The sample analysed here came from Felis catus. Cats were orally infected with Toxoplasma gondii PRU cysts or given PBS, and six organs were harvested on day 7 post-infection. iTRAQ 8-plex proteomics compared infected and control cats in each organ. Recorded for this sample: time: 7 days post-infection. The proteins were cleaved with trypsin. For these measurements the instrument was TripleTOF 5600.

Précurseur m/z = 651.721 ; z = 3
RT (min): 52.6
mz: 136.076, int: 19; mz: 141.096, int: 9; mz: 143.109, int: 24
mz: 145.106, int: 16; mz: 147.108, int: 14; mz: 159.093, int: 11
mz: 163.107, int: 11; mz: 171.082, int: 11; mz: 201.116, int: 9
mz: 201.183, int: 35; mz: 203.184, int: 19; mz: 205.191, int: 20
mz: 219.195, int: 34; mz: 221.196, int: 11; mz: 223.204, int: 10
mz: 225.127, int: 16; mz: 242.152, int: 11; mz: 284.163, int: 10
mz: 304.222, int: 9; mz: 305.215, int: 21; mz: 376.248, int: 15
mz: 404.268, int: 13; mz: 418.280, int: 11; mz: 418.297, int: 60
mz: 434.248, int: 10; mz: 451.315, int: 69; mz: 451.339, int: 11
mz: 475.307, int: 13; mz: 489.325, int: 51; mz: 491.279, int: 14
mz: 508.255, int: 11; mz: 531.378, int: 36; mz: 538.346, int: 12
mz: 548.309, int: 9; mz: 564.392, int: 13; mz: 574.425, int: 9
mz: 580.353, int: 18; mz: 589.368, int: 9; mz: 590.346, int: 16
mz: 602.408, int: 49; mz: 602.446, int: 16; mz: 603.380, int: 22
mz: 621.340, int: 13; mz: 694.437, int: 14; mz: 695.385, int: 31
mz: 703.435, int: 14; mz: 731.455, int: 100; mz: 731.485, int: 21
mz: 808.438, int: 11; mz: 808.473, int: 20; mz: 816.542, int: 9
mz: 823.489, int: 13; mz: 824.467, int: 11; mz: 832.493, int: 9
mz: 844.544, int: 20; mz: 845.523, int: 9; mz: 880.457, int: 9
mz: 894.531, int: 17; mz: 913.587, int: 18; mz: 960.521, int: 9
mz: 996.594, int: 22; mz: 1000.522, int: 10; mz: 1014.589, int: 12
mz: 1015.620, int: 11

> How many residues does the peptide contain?
Length: 12 residues.

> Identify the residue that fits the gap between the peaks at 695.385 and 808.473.
The gap is 113.088, which matches leucine or isoleucine (L/I), residue mass 113.084.

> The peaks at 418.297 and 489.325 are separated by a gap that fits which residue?
They sit 71.028 apart, and that matches alanine (A) (residue mass 71.037).

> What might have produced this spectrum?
{"[iTRAQ8plex]-LAIELSTLLDEK[iTRAQ8plex]": "99%"}

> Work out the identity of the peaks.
[(731.46, "b4"), (451.32, "y1"), (418.30, "b1"), (489.33, "b2"), (602.41, "b3"), (695.39, "y3"), (808.47, "y4"), (844.54, "b5"), (580.35, "y2"), (1014.59, "b7-H2O"), (574.43, "a3"), (816.54, "a5")]

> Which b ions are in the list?
b1, b2, b3, b4 and b5.

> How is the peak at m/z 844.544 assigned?
What appears at m/z 844.544 is b5, namely the first 5 residues (LAIEL), charge 1+.